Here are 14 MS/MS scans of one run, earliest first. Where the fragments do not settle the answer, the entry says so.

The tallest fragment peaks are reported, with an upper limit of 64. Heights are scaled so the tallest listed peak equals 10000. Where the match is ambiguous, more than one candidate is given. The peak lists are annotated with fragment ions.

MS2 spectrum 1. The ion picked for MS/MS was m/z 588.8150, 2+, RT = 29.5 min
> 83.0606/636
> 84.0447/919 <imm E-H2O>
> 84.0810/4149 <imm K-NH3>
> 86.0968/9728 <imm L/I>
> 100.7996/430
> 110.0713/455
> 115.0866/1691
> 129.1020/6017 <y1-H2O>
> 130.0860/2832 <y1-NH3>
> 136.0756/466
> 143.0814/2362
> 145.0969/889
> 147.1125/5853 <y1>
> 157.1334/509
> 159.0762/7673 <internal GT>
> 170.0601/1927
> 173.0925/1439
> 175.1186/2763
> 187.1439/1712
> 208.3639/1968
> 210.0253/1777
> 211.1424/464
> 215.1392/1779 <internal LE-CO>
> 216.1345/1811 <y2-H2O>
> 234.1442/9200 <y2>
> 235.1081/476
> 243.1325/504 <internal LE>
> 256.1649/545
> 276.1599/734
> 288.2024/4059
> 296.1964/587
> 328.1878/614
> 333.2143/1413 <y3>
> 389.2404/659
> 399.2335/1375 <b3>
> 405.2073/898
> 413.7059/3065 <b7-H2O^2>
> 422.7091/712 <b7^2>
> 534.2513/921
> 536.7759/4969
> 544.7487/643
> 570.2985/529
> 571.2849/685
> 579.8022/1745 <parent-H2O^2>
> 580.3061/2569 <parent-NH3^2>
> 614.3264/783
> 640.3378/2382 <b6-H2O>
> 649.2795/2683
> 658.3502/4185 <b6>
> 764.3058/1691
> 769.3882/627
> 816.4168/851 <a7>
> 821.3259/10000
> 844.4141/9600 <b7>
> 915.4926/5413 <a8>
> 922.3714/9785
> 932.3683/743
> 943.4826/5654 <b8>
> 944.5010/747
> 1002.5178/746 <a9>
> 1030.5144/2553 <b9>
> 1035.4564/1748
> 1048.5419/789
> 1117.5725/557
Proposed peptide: RLEGTTE[Carbamidomethyl]VSK (prob. 75%); or anything else (prob. 25%)
Neutral mass: 1175.615 Da

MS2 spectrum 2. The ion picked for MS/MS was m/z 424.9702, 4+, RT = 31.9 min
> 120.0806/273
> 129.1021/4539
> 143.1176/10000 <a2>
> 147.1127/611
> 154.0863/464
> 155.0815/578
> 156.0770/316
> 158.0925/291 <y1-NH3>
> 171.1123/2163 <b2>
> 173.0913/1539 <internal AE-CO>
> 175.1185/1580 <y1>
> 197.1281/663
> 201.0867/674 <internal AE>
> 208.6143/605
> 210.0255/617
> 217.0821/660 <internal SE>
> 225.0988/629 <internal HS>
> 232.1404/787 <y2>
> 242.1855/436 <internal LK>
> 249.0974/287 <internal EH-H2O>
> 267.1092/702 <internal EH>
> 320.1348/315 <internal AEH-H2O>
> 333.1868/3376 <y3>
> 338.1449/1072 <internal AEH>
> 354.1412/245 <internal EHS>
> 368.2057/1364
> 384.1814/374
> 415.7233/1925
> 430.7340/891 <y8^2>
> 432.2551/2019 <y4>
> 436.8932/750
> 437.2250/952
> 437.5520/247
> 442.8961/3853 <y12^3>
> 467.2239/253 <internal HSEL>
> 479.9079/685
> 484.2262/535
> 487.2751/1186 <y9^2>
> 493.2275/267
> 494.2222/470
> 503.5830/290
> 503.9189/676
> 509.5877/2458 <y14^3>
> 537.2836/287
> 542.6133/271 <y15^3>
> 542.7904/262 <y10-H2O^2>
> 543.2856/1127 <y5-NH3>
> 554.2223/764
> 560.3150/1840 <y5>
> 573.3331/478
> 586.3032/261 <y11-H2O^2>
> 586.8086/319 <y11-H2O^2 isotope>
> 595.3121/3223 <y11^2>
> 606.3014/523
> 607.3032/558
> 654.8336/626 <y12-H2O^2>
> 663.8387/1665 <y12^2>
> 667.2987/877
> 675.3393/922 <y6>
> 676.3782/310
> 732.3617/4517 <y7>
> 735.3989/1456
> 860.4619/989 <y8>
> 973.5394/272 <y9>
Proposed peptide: AVAEHSELKGDQVTGR (prob. 99%)
Calculated monoisotopic mass: 1695.8540 Da
Matched intensity: 70%
Cleavages seen: 13 of 15
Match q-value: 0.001
Protein match: Transaldolase (tal, A0A9R0NVB3)
Residues: 302-317
Neutral mass: 1695.852 Da
Order not fixed by the main ion series: A3-E4, S6-E7

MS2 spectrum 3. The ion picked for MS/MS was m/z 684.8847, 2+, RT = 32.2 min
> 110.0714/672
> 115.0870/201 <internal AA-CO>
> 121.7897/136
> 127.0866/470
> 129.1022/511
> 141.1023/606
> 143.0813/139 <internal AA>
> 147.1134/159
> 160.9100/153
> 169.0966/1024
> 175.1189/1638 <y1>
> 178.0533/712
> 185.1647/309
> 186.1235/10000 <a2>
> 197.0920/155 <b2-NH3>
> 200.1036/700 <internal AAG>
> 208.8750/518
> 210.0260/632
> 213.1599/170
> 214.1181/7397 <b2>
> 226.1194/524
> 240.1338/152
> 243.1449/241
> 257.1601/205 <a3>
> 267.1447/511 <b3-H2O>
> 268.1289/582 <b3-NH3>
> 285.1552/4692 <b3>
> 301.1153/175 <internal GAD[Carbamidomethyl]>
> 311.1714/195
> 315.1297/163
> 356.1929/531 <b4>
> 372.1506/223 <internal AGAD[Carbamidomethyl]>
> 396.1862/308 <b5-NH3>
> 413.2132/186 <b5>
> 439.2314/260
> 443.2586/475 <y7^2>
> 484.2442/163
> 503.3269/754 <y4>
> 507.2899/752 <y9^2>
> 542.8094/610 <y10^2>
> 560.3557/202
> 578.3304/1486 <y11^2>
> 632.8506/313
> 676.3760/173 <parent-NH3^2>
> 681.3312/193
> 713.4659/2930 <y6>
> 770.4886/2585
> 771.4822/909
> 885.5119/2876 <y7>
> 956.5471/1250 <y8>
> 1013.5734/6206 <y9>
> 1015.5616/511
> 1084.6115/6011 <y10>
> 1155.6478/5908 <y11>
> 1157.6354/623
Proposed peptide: NVAAGAD[Carbamidomethyl]PISLKR (prob. 70%); or anything else (prob. 30%)
Neutral mass: 1367.755 Da

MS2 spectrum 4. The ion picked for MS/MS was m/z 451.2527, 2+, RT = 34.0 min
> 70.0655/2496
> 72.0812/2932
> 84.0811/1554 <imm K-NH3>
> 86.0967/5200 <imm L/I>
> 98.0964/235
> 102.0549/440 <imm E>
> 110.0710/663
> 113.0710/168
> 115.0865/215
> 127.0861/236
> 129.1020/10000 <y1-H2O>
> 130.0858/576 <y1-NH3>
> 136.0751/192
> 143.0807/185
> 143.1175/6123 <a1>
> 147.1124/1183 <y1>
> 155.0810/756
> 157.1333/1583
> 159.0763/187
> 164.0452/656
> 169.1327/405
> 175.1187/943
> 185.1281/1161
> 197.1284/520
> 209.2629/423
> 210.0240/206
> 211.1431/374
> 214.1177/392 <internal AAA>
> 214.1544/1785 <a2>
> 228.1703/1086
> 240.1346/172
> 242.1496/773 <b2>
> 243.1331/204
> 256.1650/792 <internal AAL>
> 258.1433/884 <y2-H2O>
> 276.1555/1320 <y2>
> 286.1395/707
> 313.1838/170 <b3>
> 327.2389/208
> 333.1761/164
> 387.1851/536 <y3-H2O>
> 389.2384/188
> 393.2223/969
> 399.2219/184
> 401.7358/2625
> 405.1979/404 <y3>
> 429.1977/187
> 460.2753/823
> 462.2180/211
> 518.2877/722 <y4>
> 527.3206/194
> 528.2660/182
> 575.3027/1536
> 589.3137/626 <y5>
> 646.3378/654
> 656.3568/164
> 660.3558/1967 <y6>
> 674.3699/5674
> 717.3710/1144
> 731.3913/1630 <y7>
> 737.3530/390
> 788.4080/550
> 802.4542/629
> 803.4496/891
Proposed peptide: [Carbamidomethyl]-LAAALEEK (prob. 70%); or anything else (prob. 30%)
Neutral mass: 900.491 Da

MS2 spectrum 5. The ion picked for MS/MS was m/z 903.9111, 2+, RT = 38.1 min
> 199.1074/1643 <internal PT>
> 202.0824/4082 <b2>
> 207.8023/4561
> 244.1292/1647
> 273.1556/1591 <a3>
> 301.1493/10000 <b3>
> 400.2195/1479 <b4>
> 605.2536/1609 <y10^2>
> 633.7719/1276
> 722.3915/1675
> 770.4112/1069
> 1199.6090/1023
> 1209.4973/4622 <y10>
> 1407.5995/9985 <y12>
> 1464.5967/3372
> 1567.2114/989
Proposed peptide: [Carbamidomethyl]-SGVVPTPDENTSDEFR (prob. 35%); or anything else (prob. 65%)
Neutral mass: 1805.808 Da

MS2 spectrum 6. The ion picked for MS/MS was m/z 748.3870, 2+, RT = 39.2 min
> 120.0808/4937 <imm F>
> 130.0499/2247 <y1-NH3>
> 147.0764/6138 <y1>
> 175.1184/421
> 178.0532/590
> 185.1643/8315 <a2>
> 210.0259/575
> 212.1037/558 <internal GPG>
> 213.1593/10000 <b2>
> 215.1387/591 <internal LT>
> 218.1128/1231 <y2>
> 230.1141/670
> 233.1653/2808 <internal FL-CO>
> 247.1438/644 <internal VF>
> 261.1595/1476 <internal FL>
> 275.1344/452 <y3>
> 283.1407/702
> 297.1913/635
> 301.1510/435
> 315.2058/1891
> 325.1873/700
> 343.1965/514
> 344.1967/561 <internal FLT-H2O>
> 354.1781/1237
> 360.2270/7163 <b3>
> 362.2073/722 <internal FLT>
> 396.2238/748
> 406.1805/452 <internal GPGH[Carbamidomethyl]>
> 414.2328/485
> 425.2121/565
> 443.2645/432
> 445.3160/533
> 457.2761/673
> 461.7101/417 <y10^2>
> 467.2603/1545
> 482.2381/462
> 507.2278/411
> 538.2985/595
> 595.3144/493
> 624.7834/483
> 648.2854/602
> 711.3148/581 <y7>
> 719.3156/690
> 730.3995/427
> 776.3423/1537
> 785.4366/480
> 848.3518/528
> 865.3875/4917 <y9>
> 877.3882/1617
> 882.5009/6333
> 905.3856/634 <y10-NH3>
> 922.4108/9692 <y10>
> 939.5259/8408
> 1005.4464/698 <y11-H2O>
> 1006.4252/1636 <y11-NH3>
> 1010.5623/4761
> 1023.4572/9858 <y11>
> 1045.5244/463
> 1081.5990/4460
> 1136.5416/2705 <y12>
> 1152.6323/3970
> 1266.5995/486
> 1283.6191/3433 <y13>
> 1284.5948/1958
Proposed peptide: LVFLTGPGH[Carbamidomethyl]GGQGAQ (prob. 70%); or anything else (prob. 30%)
Neutral mass: 1494.759 Da

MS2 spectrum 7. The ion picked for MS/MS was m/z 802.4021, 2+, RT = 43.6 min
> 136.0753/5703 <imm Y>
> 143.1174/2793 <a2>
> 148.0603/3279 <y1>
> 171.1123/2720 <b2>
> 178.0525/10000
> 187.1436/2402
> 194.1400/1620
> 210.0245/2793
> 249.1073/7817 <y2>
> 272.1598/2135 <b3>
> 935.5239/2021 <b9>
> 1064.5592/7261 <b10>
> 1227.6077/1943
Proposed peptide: GITINISHVEYQTE (prob. 90%)
Calculated monoisotopic mass: 1602.7890 Da
Matched intensity: 64%
Cleavages seen: 6 of 13
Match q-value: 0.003
Protein match: Elongation factor Tu (tuf, A0A9R0NR97)
Residues: 62-75
Neutral mass: 1602.790 Da
Order not fixed by the main ion series: G1-I2, I4-V9, Y11-Q12

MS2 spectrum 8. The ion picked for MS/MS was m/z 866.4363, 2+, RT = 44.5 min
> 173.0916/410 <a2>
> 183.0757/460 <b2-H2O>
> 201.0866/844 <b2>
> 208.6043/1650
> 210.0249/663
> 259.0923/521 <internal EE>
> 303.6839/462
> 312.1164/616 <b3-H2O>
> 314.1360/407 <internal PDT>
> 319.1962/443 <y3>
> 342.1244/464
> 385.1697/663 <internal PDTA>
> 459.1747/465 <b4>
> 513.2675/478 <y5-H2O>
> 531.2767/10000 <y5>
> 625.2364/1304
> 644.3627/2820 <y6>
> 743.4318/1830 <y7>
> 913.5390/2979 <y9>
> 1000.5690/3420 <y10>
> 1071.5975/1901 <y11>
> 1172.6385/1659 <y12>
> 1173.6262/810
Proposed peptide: EAEETTASGLVIPDTAK (prob. 99%)
Calculated monoisotopic mass: 1730.8574 Da
Matched intensity: 85%
Cleavages seen: 10 of 16
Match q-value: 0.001
Protein match: Co-chaperonin GroES (groES, A0A9R0U660)
Residues: 18-34
Neutral mass: 1730.858 Da
Order not fixed by the main ion series: E1-A2, G9-L10, P13-D14, T15-K17

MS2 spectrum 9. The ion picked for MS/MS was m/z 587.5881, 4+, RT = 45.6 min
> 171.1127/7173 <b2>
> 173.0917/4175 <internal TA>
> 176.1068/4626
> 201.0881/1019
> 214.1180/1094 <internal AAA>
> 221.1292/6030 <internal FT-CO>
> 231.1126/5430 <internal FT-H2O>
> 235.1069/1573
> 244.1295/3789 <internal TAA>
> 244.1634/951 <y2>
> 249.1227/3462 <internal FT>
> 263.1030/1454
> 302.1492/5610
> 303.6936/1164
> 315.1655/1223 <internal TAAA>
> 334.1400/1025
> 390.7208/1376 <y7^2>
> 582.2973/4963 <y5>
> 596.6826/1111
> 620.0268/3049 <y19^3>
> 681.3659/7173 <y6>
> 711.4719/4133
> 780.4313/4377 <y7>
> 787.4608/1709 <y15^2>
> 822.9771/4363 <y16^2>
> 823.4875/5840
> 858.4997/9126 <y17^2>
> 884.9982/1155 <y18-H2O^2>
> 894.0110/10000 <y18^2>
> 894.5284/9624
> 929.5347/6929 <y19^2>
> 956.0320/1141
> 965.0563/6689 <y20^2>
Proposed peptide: AVFTAAAAAIRPGGSLLVVGH[Carbamidomethyl]SPK (prob. 35%); or anything else (prob. 65%)
Neutral mass: 2346.323 Da

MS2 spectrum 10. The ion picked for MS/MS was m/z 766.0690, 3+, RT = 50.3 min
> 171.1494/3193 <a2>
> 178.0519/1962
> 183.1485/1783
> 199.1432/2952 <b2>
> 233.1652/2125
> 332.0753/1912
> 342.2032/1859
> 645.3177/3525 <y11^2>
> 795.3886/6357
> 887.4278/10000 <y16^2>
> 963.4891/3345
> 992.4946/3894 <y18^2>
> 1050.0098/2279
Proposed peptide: VVNPLGQAIDGLGD[Carbamidomethyl]IETTDRR (prob. 10%); or VVNPLGQAIDGLGDIETTD[Carbamidomethyl]RR (prob. 10%); or VVNPLGQAIDGLGDIE[Carbamidomethyl]TTDRR (prob. 10%); or anything else (prob. 70%)
Neutral mass: 2295.185 Da

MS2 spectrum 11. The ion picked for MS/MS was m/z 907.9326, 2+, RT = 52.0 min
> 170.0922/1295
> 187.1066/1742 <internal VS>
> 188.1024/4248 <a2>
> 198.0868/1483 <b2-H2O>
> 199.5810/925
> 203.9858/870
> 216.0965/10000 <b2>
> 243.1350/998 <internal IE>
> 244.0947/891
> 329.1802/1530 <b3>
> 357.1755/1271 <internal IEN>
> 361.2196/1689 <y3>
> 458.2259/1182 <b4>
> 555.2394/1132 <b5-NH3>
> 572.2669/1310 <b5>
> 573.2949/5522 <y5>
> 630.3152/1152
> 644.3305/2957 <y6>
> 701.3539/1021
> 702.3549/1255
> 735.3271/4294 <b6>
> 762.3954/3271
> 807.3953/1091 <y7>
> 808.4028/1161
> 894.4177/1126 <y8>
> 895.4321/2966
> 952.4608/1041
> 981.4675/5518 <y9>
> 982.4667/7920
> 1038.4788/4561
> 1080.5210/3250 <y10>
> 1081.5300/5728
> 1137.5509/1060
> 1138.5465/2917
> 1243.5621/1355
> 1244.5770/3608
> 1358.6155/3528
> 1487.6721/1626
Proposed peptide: [Carbamidomethyl]-SAIENYVSSYAPDVSR (prob. 75%); or anything else (prob. 25%)
Neutral mass: 1813.851 Da

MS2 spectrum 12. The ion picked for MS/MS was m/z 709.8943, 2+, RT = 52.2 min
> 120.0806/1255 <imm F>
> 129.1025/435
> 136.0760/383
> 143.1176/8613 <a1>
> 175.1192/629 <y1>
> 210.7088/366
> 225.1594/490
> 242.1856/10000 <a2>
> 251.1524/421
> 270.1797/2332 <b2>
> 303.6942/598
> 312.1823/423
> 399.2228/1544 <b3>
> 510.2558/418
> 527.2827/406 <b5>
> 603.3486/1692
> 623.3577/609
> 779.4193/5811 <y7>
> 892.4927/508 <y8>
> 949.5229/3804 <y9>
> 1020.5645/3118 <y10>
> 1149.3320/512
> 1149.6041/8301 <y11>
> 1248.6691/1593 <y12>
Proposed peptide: [Carbamidomethyl]-LVEAGLPAFAAFR (prob. 70%); or anything else (prob. 30%)
Neutral mass: 1417.774 Da

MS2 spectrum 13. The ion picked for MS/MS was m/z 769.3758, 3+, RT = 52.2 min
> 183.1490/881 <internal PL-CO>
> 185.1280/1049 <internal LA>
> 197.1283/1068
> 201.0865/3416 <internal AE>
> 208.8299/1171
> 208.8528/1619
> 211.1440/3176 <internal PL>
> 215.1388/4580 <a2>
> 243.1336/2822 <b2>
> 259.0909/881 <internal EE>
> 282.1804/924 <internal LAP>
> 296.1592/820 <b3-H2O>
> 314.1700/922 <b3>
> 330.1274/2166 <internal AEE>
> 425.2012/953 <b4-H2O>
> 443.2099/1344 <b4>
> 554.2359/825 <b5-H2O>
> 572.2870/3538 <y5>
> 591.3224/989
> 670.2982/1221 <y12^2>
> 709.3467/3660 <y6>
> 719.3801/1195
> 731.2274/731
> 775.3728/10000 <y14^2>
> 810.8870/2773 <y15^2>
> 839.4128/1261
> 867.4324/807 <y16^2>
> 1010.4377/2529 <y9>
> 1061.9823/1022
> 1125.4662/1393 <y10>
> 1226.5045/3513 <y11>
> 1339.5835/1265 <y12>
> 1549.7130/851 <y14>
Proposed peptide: ELAEELAPLITDGEDHPWGGR with an M+1 precursor (prob. 99%)
Calculated monoisotopic mass: 2304.1022 Da
Matched intensity: 86%
Cleavages seen: 12 of 20
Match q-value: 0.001
Protein match: DNA ligase (ATP) (ligC, A0A9R0NV44)
Residues: 250-270
Neutral mass: 2305.106 Da (M+1 peak)
Order not fixed by the main ion series: E1-L2, P8-L9, G13-D15, P17-R21

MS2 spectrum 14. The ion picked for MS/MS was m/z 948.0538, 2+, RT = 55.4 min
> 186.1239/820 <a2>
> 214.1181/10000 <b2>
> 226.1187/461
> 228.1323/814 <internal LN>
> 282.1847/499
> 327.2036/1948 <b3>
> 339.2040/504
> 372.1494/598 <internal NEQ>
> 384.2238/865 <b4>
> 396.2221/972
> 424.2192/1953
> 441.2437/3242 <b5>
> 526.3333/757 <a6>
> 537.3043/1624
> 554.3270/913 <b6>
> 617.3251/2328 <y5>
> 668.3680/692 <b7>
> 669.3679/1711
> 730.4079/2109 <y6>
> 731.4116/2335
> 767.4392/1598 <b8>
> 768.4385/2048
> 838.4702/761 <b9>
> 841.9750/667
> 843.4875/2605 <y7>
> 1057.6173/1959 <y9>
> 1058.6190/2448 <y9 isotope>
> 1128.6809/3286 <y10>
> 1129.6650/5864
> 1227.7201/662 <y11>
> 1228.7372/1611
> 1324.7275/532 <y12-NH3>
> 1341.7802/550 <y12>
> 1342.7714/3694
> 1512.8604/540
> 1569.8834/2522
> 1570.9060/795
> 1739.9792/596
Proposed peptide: [Carbamidomethyl]-VGLGGLNVATIILNEQVK (prob. 70%); or anything else (prob. 30%)
Neutral mass: 1894.093 Da

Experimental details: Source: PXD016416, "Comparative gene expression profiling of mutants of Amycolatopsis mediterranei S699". Material from Amycolatopsis mediterranei S699 was analysed. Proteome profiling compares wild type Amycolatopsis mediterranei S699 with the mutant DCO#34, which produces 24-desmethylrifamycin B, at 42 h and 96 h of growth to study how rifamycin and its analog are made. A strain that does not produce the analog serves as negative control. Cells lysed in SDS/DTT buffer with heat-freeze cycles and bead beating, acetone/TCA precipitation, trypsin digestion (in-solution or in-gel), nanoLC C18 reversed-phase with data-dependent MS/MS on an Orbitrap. Recorded for this sample: material: cells. Digest: trypsin. Measured on Q Exactive.